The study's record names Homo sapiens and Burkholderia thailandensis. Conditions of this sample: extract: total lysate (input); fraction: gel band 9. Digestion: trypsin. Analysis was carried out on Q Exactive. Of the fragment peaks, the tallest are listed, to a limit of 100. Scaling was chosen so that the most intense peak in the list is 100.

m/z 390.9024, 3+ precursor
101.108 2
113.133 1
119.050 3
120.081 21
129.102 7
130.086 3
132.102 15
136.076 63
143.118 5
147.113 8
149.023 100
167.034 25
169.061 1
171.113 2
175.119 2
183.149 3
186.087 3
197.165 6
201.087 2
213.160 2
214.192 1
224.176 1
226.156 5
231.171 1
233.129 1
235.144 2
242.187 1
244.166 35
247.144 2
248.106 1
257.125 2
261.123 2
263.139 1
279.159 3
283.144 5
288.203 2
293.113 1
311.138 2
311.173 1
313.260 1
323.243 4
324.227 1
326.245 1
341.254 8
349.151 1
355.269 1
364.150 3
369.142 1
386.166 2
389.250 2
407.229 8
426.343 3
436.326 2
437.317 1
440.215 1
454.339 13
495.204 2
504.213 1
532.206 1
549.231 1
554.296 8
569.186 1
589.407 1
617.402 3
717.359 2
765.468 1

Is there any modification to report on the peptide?
Nope.

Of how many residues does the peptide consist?
Residues: 9.

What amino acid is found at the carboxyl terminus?
K, that is, lysine.

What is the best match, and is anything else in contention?
KLVLYFYPK (confident)

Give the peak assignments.
101.108 (a1), 120.081 (imm. F), 129.102 (y1-H2O), 130.086 (y1-NH3), 136.076 (imm. Y), 147.113 (y1), 213.160 (int LV), 214.192 (a2), 224.176 (b2-H2O), 226.156 (y2-H2O), 233.129 (int YP-CO), 242.187 (b2), 244.166 (y2), 261.123 (int YP), 283.144 (int YF-CO), 311.138 (int YF), 313.260 (a3), 323.243 (b3-H2O), 324.227 (b3-NH3), 326.245 (int LVL), 341.254 (b3), 407.229 (y3), 426.343 (a4), 436.326 (b4-H2O), 437.317 (b4-NH3), 454.339 (b4), 554.296 (y4), 589.407 (a5), 617.402 (b5), 717.359 (y5)